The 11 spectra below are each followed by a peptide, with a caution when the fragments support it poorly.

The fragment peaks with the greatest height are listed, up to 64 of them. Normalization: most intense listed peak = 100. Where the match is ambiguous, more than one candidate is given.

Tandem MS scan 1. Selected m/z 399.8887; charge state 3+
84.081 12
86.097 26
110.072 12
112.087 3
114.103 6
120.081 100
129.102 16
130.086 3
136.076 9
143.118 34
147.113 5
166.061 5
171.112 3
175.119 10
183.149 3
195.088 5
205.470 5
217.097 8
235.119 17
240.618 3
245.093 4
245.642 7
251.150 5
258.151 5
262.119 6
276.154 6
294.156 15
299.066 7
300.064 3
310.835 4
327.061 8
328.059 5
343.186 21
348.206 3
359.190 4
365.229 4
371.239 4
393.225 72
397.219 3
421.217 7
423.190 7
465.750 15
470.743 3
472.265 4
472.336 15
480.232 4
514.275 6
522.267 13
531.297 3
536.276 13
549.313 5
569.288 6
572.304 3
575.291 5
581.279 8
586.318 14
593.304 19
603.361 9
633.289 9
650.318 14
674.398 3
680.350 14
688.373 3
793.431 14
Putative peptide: GIPHLVTHD[Dehydrated]AR
Est. probability: 70%
Runners-up: something unlisted (prob. 30%)
Explained peaks:
84.081 12 none
86.097 26 imm(L/I)
110.072 12 imm(H)
112.087 3 imm(R-NH3)
114.103 6 none
120.081 100 none
129.102 16 none
130.086 3 none
136.076 9 none
143.118 34 a2
147.113 5 none
166.061 5 none
171.112 3 b2
175.119 10 y1
183.149 3 none
195.088 5 none
205.470 5 none
217.097 8 none
235.119 17 none
240.618 3 y4++
245.093 4 none
245.642 7 none
251.150 5 none
258.151 5 none
262.119 6 none
276.154 6 none
294.156 15 none
299.066 7 none
300.064 3 none
310.835 4 y8+++
327.061 8 none
328.059 5 none
343.186 21 y9+++
348.206 3 none
359.190 4 none
365.229 4 none
371.239 4 none
393.225 72 none
397.219 3 y7++
421.217 7 none
423.190 7 none
465.750 15 y8++
470.743 3 none
472.265 4 none
472.336 15 none
480.232 4 y4
514.275 6 y9++
522.267 13 none
531.297 3 none
536.276 13 none
549.313 5 none
569.288 6 none
572.304 3 none
575.291 5 none
581.279 8 y5
586.318 14 none
593.304 19 none
603.361 9 none
633.289 9 none
650.318 14 none
674.398 3 none
680.350 14 y6
688.373 3 none
793.431 14 y7

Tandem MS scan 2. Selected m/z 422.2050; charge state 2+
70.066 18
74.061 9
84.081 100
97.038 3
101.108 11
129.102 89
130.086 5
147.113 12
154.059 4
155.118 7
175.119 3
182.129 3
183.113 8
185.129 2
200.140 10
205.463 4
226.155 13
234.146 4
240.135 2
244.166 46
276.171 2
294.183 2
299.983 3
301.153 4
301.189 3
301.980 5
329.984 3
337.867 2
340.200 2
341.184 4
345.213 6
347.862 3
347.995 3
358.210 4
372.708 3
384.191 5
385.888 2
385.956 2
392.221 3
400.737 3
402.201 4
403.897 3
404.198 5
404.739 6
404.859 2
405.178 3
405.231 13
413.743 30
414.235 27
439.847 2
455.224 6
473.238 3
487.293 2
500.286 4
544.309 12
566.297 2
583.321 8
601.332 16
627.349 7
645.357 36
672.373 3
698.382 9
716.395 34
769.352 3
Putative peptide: GDSGQPGPK as its M+1 isotope
Est. probability: 65%
Runners-up: something unlisted (prob. 35%)
Explained peaks:
70.066 18 imm(P)
74.061 9 none
84.081 100 imm(K-NH3)
97.038 3 none
101.108 11 imm(K)
129.102 89 y1-H2O
130.086 5 y1-NH3
147.113 12 y1
154.059 4 none
155.118 7 none
175.119 3 none
182.129 3 none
183.113 8 none
185.129 2 none
200.140 10 none
205.463 4 none
226.155 13 y2-H2O
234.146 4 none
240.135 2 none
244.166 46 y2
276.171 2 none
294.183 2 none
299.983 3 none
301.153 4 none
301.189 3 y3
301.980 5 none
329.984 3 none
337.867 2 none
340.200 2 none
341.184 4 none
345.213 6 none
347.862 3 none
347.995 3 none
358.210 4 none
372.708 3 none
384.191 5 y8-H2O++
385.888 2 none
385.956 2 none
392.221 3 none
400.737 3 none
402.201 4 none
403.897 3 none
404.198 5 none
404.739 6 none
404.859 2 none
405.178 3 none
405.231 13 none
413.743 30 none
414.235 27 none
439.847 2 none
455.224 6 none
473.238 3 none
487.293 2 none
500.286 4 none
544.309 12 none
566.297 2 y6-NH3
583.321 8 y6
601.332 16 none
627.349 7 none
645.357 36 none
672.373 3 none
698.382 9 none
716.395 34 none
769.352 3 none

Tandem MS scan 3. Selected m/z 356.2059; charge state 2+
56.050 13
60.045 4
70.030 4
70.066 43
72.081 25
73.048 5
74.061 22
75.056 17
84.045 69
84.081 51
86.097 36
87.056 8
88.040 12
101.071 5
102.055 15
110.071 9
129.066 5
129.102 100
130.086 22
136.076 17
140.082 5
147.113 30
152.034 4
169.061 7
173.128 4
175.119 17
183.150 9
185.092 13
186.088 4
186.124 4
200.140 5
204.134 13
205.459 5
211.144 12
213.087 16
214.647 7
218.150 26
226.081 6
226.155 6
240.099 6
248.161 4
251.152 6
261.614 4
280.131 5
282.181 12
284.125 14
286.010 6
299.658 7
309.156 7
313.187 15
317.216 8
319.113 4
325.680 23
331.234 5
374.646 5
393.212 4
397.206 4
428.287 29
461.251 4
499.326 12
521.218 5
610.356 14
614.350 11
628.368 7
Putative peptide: T[Dehydrated]EAPLAK
Est. probability: 75%
Runners-up: TE[Dehydrated]APLAK (prob. 15%)
Explained peaks for the leading candidate:
56.050 13 a1
60.045 4 none
70.030 4 none
70.066 43 imm(P)
72.081 25 none
73.048 5 none
74.061 22 none
75.056 17 none
84.045 69 imm(E-H2O)
84.081 51 imm(K-NH3)
86.097 36 imm(L/I)
87.056 8 none
88.040 12 none
101.071 5 none
102.055 15 imm(E)
110.071 9 none
129.066 5 none
129.102 100 y1-H2O
130.086 22 y1-NH3
136.076 17 none
140.082 5 none
147.113 30 y1
152.034 4 none
169.061 7 none
173.128 4 none
175.119 17 none
183.150 9 none
185.092 13 a2
186.088 4 none
186.124 4 none
200.140 5 y2-H2O
204.134 13 none
205.459 5 none
211.144 12 none
213.087 16 b2
214.647 7 y4++
218.150 26 y2
226.081 6 none
226.155 6 none
240.099 6 none
248.161 4 none
251.152 6 none
261.614 4 none
280.131 5 none
282.181 12 int. APL
284.125 14 b3
286.010 6 none
299.658 7 none
309.156 7 none
313.187 15 none
317.216 8 none
319.113 4 none
325.680 23 none
331.234 5 y3
374.646 5 none
393.212 4 none
397.206 4 none
428.287 29 y4
461.251 4 none
499.326 12 y5
521.218 5 none
610.356 14 y6-H2O
614.350 11 none
628.368 7 y6

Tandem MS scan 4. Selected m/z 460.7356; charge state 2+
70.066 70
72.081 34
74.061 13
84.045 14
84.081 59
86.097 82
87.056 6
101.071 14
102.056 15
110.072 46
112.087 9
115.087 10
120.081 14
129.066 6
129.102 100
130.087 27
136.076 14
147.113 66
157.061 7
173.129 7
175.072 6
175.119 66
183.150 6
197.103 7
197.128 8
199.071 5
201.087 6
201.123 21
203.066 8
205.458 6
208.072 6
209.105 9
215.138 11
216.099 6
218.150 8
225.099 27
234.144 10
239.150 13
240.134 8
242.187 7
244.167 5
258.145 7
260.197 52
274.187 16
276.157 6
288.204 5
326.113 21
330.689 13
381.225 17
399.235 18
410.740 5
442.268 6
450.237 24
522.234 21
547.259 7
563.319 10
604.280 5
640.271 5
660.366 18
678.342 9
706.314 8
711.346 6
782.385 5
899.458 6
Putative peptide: EIRPVC[Trioxidation]R
Est. probability: 90%
Runners-up: none close
Modifications: trioxidation on C6
Chemical formula: C36H65N13O13S
Error: +2.3 ppm
Bond coverage: 4 of 6
Residues whose order the peaks leave open: E1-I2, P4-V5
Explained peaks:
70.066 70 imm(P)
72.081 34 imm(V)
74.061 13 none
84.045 14 imm(E-H2O)
84.081 59 none
86.097 82 imm(L/I)
87.056 6 none
101.071 14 none
102.056 15 a1
110.072 46 none
112.087 9 imm(R-NH3)
115.087 10 none
120.081 14 none
129.066 6 none
129.102 100 none
130.087 27 none
136.076 14 none
147.113 66 none
157.061 7 none
173.129 7 none
175.072 6 none
175.119 66 y1
183.150 6 none
197.103 7 none
197.128 8 none
199.071 5 none
201.087 6 none
201.123 21 none
203.066 8 none
205.458 6 none
208.072 6 none
209.105 9 none
215.138 11 a2
216.099 6 none
218.150 8 none
225.099 27 none
234.144 10 none
239.150 13 none
240.134 8 b4-NH3++
242.187 7 none
244.167 5 none
258.145 7 none
260.197 52 none
274.187 16 none
276.157 6 none
288.204 5 none
326.113 21 y2
330.689 13 none
381.225 17 b3-H2O
399.235 18 b3
410.740 5 none
442.268 6 none
450.237 24 none
522.234 21 y4
547.259 7 none
563.319 10 none
604.280 5 none
640.271 5 none
660.366 18 none
678.342 9 y5
706.314 8 none
711.346 6 none
782.385 5 none
899.458 6 none

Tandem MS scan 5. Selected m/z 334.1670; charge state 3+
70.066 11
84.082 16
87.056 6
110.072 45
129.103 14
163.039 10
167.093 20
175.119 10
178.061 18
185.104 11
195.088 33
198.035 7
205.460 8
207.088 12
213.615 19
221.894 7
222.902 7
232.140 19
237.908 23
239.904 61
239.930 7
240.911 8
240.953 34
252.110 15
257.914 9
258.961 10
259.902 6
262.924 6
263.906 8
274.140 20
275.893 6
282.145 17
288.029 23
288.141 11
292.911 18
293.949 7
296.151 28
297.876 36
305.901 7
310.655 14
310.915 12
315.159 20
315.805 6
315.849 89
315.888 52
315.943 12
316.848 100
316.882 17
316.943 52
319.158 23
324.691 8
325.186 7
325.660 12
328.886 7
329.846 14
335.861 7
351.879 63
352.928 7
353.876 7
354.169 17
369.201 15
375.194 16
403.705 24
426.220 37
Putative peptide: unidentified

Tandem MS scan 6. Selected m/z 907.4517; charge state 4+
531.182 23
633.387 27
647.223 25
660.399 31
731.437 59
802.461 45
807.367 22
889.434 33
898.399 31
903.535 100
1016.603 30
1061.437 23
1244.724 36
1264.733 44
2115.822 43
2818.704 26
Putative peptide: DC[Propionamide]EEVGSAGAAYAAAALGVSNAAMEDLLTAATTGILR as its M+2 isotope
Est. probability: 55%
Runners-up: something unlisted (prob. 45%)
Explained peaks:
531.182 23 none
633.387 27 none
647.223 25 b5
660.399 31 y6
731.437 59 y7
802.461 45 y8
807.367 22 none
889.434 33 none
898.399 31 none
903.535 100 y9
1016.603 30 y10
1061.437 23 b11
1244.724 36 y12
1264.733 44 none
2115.822 43 none
2818.704 26 none

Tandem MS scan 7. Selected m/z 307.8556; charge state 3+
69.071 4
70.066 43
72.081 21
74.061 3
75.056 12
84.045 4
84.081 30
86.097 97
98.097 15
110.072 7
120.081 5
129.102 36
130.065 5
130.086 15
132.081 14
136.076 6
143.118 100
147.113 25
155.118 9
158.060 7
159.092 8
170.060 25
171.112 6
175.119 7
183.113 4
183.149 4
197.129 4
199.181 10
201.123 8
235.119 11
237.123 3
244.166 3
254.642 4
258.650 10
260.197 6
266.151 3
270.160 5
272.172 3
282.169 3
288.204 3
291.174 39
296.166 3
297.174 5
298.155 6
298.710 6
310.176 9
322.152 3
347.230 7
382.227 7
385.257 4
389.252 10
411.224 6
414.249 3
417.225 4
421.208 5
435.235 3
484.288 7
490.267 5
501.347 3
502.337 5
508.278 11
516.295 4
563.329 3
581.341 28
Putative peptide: [Carbamidomethyl]-IGLPHSIK
Est. probability: 65%
Runners-up: something unlisted (prob. 35%)
Explained peaks:
69.071 4 none
70.066 43 imm(P)
72.081 21 none
74.061 3 y1++
75.056 12 none
84.045 4 none
84.081 30 imm(K-NH3)
86.097 97 imm(L/I)
98.097 15 none
110.072 7 imm(H)
120.081 5 none
129.102 36 y1-H2O
130.065 5 none
130.086 15 y1-NH3
132.081 14 none
136.076 6 none
143.118 100 a1
147.113 25 y1
155.118 9 none
158.060 7 none
159.092 8 none
170.060 25 none
171.112 6 b1
175.119 7 none
183.113 4 int. SI-H2O
183.149 4 none
197.129 4 none
199.181 10 none
201.123 8 int. SI
235.119 11 int. PH
237.123 3 none
244.166 3 none
254.642 4 none
258.650 10 none
260.197 6 y2
266.151 3 none
270.160 5 none
272.172 3 none
282.169 3 y5-H2O++
288.204 3 none
291.174 39 y5++
296.166 3 none
297.174 5 none
298.155 6 none
298.710 6 none
310.176 9 none
322.152 3 int. PHS
347.230 7 y3
382.227 7 none
385.257 4 none
389.252 10 none
411.224 6 none
414.249 3 none
417.225 4 none
421.208 5 none
435.235 3 int. LPHS
484.288 7 y4
490.267 5 none
501.347 3 none
502.337 5 none
508.278 11 none
516.295 4 none
563.329 3 y5-H2O
581.341 28 y5

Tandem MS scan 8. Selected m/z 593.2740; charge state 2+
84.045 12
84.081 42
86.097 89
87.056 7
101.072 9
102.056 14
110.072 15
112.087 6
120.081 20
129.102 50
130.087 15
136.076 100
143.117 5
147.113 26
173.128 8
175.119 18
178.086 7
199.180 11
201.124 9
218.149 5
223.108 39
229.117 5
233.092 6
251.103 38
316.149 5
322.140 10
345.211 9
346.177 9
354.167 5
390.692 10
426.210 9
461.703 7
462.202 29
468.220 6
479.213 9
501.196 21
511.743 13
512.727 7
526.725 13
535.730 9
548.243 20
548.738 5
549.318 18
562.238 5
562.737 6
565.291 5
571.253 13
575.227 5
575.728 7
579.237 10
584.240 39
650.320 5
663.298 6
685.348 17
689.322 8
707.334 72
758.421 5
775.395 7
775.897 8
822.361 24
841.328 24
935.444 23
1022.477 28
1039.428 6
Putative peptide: YSLDPENPTK and a sodium ion in place of a proton (+21.982 Da), position not fixed by the fragments
Est. probability: 90%
Runners-up: none close
Explained peaks:
84.045 12 none
84.081 42 imm(K-NH3)
86.097 89 imm(L/I)
87.056 7 imm(N)
101.072 9 none
102.056 14 none
110.072 15 none
112.087 6 none
120.081 20 none
129.102 50 y1-H2O
130.087 15 y1-NH3
136.076 100 imm(Y)
143.117 5 none
147.113 26 y1
173.128 8 int. SL-CO
175.119 18 none
178.086 7 none
199.180 11 none
201.124 9 int. SL
218.149 5 none
223.108 39 a2
229.117 5 int. LD
233.092 6 b2-H2O
251.103 38 b2
316.149 5 int. SLD
322.140 10 none
345.211 9 y3
346.177 9 b3-H2O
354.167 5 y6++
390.692 10 none
426.210 9 none
461.703 7 none
462.202 29 none
468.220 6 y8++
479.213 9 b4
501.196 21 none
511.743 13 y9++
512.727 7 none
526.725 13 none
535.730 9 none
548.243 20 none
548.738 5 none
549.318 18 none
562.238 5 none
562.737 6 none
565.291 5 none
571.253 13 none
575.227 5 none
575.728 7 none
579.237 10 none
584.240 39 none
650.320 5 none
663.298 6 none
685.348 17 none
689.322 8 y6-H2O
707.334 72 y6
758.421 5 none
775.395 7 none
775.897 8 none
822.361 24 y7
841.328 24 b7
935.444 23 y8
1022.477 28 y9
1039.428 6 b9

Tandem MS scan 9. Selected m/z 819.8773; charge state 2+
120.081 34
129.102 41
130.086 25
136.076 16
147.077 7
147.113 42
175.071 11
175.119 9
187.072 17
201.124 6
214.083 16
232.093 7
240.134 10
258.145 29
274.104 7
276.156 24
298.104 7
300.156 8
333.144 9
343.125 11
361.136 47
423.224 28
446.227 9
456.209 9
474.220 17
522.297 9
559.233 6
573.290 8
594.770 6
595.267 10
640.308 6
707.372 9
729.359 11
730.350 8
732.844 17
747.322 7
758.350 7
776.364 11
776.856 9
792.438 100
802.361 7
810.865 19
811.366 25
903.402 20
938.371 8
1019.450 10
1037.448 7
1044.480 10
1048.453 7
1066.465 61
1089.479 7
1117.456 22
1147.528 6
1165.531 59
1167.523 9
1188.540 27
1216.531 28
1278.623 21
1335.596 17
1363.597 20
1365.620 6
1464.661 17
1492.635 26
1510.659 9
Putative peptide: unidentified

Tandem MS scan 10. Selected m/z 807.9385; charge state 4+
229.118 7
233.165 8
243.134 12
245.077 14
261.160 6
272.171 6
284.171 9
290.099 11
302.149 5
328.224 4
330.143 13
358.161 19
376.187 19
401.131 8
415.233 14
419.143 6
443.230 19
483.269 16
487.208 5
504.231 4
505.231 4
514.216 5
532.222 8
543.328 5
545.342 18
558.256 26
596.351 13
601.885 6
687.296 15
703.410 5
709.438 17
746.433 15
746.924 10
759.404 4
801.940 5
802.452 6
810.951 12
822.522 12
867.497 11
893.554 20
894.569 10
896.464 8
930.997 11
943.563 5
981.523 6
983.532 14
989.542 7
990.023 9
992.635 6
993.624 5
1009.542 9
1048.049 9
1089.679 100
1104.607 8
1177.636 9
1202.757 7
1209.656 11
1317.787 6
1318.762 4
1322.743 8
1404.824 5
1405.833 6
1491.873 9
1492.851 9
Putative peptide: VIEGDHRTLLEGSGLESIISIIHSSLAEPR
Est. probability: 90%
Runners-up: none close
Modifications: none
Chemical formula: C140H234N40O47
Error: +3.1 ppm
Bond coverage: 9 of 29
Termini: one end was not made by the enzyme
Residues whose order the peaks leave open: V1-L9, G12-I18, S20-I21, S24-E28, P29-R30
Explained peaks:
229.118 7 none
233.165 8 none
243.134 12 none
245.077 14 none
261.160 6 none
272.171 6 y2
284.171 9 none
290.099 11 none
302.149 5 none
328.224 4 none
330.143 13 none
358.161 19 none
376.187 19 none
401.131 8 none
415.233 14 none
419.143 6 none
443.230 19 none
483.269 16 none
487.208 5 none
504.231 4 none
505.231 4 none
514.216 5 none
532.222 8 none
543.328 5 none
545.342 18 none
558.256 26 none
596.351 13 none
601.885 6 none
687.296 15 none
703.410 5 none
709.438 17 none
746.433 15 none
746.924 10 none
759.404 4 y7
801.940 5 none
802.452 6 none
810.951 12 none
822.522 12 none
867.497 11 none
893.554 20 none
894.569 10 none
896.464 8 y8
930.997 11 none
943.563 5 none
981.523 6 none
983.532 14 y19++
989.542 7 none
990.023 9 none
992.635 6 none
993.624 5 none
1009.542 9 y9
1048.049 9 y20++
1089.679 100 none
1104.607 8 y21++
1177.636 9 none
1202.757 7 none
1209.656 11 y11
1317.787 6 none
1318.762 4 none
1322.743 8 y12
1404.824 5 none
1405.833 6 none
1491.873 9 none
1492.851 9 none

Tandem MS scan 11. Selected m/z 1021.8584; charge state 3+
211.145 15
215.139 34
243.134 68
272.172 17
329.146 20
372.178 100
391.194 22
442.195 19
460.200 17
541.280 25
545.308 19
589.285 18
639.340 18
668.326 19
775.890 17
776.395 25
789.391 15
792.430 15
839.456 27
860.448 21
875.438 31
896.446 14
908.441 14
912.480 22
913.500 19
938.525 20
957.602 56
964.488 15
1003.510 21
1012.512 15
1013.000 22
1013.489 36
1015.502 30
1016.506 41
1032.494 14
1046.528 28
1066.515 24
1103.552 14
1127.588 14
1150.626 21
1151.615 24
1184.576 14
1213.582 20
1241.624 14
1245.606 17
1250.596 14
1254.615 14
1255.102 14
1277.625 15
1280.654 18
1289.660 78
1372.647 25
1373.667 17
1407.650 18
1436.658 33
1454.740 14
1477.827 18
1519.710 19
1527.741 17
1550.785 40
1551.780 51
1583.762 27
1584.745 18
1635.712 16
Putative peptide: IEEIPLDQVDIDKENEMLVTVAHFHK as its M+1 isotope
Est. probability: 85%
Runners-up: something unlisted (prob. 15%)
Modifications: none
Chemical formula: C136H216N34O44S
Bond coverage: 7 of 25
Residues whose order the peaks leave open: I1-E2, P5-L6, D7-L18, T20-V21, A22-K26
Explained peaks:
211.145 15 none
215.139 34 a2
243.134 68 b2
272.172 17 none
329.146 20 none
372.178 100 b3
391.194 22 none
442.195 19 none
460.200 17 none
541.280 25 none
545.308 19 none
589.285 18 none
639.340 18 y5
668.326 19 int. PLDQVD
775.890 17 none
776.395 25 none
789.391 15 none
792.430 15 none
839.456 27 y7
860.448 21 none
875.438 31 none
896.446 14 none
908.441 14 none
912.480 22 none
913.500 19 none
938.525 20 y8
957.602 56 none
964.488 15 none
1003.510 21 none
1012.512 15 none
1013.000 22 none
1013.489 36 none
1015.502 30 none
1016.506 41 none
1032.494 14 none
1046.528 28 none
1066.515 24 none
1103.552 14 b19-H2O++
1127.588 14 none
1150.626 21 none
1151.615 24 none
1184.576 14 y20++
1213.582 20 none
1241.624 14 none
1245.606 17 none
1250.596 14 none
1254.615 14 none
1255.102 14 none
1277.625 15 none
1280.654 18 y22-H2O++
1289.660 78 y22++
1372.647 25 none
1373.667 17 none
1407.650 18 none
1436.658 33 none
1454.740 14 none
1477.827 18 none
1519.710 19 none
1527.741 17 none
1550.785 40 none
1551.780 51 none
1583.762 27 none
1584.745 18 none
1635.712 16 none

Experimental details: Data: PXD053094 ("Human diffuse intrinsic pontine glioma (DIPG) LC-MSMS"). The sample comes from Homo sapiens. Sample conditions: material: anti-Flag immunoprecipitate from whole-cell lysate; extract: Flag affinity pull-down, SDS-PAGE gel bands. The protease here was trypsin. Instrument: Q Exactive HF, HCD.